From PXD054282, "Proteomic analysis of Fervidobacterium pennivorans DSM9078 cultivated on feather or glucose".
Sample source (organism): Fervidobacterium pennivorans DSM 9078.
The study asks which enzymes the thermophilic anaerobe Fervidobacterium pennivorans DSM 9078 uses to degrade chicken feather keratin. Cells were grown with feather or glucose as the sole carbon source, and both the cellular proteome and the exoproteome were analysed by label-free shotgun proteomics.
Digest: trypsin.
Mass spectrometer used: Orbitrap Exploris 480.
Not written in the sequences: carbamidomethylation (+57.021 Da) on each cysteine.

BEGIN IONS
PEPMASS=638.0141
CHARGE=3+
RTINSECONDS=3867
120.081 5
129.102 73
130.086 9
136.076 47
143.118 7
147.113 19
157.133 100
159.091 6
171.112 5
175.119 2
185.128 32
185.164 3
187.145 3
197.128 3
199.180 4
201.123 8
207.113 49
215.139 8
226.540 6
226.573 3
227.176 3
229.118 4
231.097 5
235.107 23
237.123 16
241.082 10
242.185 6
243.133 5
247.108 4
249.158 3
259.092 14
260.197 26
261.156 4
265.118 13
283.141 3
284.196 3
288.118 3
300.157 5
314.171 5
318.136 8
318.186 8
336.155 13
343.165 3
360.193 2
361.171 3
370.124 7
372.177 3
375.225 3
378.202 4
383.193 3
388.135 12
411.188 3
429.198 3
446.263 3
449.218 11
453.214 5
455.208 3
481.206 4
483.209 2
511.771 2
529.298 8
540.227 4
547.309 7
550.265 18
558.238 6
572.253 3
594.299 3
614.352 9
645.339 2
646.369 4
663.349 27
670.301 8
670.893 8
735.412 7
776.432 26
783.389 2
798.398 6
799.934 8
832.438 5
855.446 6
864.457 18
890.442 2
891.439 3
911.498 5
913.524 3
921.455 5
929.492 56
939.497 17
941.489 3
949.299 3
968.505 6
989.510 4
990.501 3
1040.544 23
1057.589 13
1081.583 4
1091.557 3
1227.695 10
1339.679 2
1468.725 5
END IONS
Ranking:
- AIEEEIGIKPGEVTADLK (99%)
Theoretical neutral mass: 1911.0201 Da | Mass error: +0.2 ppm | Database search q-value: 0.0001 | Source protein: NADH-quinone oxidoreductase, E subunit (Ferpe_0860, H9UBT1) | Organism: Fervidobacterium pennivorans | Precursor neutral mass: 1911.020 Da
Explained peaks: 157.133 a2, 129.102 y1-18, 929.492 y9, 185.128 b2, 260.197 y2, 147.113 y1, 864.457 y16(2+), 1057.589 y10, 388.135 int. EEE, 1227.695 y12, 130.086 y1-17, 614.352 y12(2+), 529.298 y10(2+), 799.934 y15(2+), 670.893 y13(2+), 735.412 y14(2+), 547.309 y5, 370.124 int. EEE-18, 855.446 b8, 242.185 y2-18, 314.171 b3, 300.157 int. EIG, 832.438 y8, 375.225 y3, 383.193 int. PGEV, 429.198 int. EEIG, 284.196 int. IGI, 572.253 b5, 446.263 y4, 288.118 int. TAD, 372.177 int. IEE
Apparently also in the isolation window: AYTYILTMGNK/2 at m/z 637.83, with 235.107 b2, 261.156 y2, 336.155 b3, 449.218 y4, 550.265 y5, 663.349 y6, 776.432 y7, 939.497 y8, 1040.544 y9